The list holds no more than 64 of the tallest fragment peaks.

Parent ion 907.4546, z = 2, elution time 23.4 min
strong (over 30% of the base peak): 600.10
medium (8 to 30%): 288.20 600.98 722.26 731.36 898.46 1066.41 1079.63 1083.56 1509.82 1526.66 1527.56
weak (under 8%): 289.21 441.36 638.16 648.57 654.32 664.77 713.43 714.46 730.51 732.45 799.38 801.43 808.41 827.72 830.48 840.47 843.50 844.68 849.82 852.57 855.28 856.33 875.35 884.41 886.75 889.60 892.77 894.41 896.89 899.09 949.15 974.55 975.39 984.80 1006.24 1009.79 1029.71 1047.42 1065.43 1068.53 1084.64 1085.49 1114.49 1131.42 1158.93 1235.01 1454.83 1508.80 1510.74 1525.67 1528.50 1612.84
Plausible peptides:
* ELEQAIRGADAQEDLR (0.90)
Modified residues: none
Chemical formula: C74H124N24O29
Mass error: -1.1 ppm
Cleavages seen: 4 of 15
Protein: Protein kinase C and casein kinase substrate in neurons protein 1 (Pacsin1, Q9Z0W5)
Position in protein: 267-282
Precursor neutral mass: 1812.895 Da
Ion assignments:
y2: 288.20
y6: 731.36
y9: 974.55
y13(2+): 722.26
b7: 840.47
b10: 1083.56
b14: 1526.66
b10-NH3: 1066.41
b14-H2O: 1508.80
b14-NH3: 1509.82
parent-H2O(2+): 898.46
y6 isotope: 732.45
y9 isotope: 975.39
b10 isotope: 1084.64
b14-NH3 isotope: 1510.74
b14 isotope: 1527.56

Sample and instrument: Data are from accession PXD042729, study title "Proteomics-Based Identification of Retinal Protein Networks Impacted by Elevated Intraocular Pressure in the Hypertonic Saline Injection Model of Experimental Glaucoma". Species sampled: Rattus norvegicus. Sample conditions: strain: Brown Norway; material: retina; health: ocular hypertension; treatment: hypertonic saline episcleral vein injection; time: 3 weeks after ocular hypertension. Protease: trypsin. The data come from LTQ Orbitrap Velos. The fragment scans are low resolution (about ±0.5 m/z).